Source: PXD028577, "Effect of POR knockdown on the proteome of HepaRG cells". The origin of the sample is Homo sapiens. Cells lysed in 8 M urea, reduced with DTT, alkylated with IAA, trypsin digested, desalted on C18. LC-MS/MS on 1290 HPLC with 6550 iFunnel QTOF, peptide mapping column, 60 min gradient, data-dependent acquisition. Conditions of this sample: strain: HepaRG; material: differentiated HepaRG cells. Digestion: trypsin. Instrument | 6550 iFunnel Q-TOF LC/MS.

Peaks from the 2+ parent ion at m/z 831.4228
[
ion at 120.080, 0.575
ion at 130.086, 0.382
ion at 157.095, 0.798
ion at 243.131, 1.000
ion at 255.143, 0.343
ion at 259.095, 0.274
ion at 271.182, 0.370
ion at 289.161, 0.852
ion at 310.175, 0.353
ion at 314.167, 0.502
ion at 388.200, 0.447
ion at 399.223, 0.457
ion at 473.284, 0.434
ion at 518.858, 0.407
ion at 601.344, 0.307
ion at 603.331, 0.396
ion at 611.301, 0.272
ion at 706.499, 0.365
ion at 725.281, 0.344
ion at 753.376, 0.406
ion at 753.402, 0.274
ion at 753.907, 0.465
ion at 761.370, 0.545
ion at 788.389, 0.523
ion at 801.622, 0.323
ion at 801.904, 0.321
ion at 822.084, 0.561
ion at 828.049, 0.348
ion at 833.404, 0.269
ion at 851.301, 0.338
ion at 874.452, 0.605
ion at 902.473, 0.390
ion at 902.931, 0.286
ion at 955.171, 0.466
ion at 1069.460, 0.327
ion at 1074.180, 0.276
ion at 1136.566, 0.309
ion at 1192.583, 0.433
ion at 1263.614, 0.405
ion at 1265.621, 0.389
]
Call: [+43.0058]-LLEAGNFIC[+57.0215]QALNR [fairly confident]
Modifications: carbamylation on the N-terminus and carbamidomethylation on C9; Chemical formula: C71H116N22O22S; Theoretical neutral mass: 1660.8355 Da; Precursor error: -2.7 ppm; Explained intensity: 40%; Cleavages seen: 8 of 13; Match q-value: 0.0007; Protein match: Hydroxymethylglutaryl-CoA lyase, mitochondrial (HMGCL, P35914)
Fragment ions: 289.161 y_2 | 157.095 b_1 | 874.452 y_7 | 120.080 imm. F | 761.370 y_6 | 788.389 b_7 | 314.167 internal LEA | 399.223 b_3 | 473.284 y_4 | 1192.583 y_10 | 753.376 y_13^2 | 1263.614 y_11 | 601.344 y_5